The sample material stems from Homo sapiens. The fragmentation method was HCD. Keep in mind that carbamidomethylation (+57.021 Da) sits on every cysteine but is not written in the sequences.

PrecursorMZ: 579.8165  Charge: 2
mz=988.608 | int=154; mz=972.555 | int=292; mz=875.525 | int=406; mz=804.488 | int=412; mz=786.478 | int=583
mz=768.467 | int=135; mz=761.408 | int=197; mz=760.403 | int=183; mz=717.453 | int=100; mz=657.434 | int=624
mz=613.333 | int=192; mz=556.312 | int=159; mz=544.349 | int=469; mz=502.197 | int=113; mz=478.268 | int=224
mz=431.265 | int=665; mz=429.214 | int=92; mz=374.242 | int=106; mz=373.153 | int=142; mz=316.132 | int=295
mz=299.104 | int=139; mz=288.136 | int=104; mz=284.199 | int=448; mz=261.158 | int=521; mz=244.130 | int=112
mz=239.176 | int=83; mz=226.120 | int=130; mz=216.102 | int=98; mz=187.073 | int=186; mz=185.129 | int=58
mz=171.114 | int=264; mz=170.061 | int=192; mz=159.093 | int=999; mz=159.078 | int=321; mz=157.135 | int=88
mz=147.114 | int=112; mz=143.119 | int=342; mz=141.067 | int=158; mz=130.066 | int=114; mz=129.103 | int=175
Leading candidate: GEWELLGINK (prob. 0.99)
Modifications: none; Elemental formula: C53H83N13O16; Theoretical neutral mass: 1157.6081 Da; Matched intensity: 72%; Bond coverage: 8 of 9; Protein match: 5-hydroxytryptamine receptor 3C (HTR3C, Q8WXA8); Taxon: Homo sapiens
Labelled peaks: 147.114 is y1; 261.158 is y2; 374.242 is y3; 431.265 is y4; 544.349 is y5; 657.434 is y6; 786.478 is y7; 972.555 is y8; 187.073 is b2; 373.153 is b3; 502.197 is b4; 129.103 is y1-H2O; 244.130 is y2-NH3; 768.467 is y7-H2O; 478.268 is y8-NH3^2; 159.078 is a2; 143.119 is LG-CO internal; 171.114 is LG internal; 284.199 is LLG internal; 288.136 is EW-CO internal; 316.132 is EW internal; 429.214 is WEL internal; 159.093 is W immonium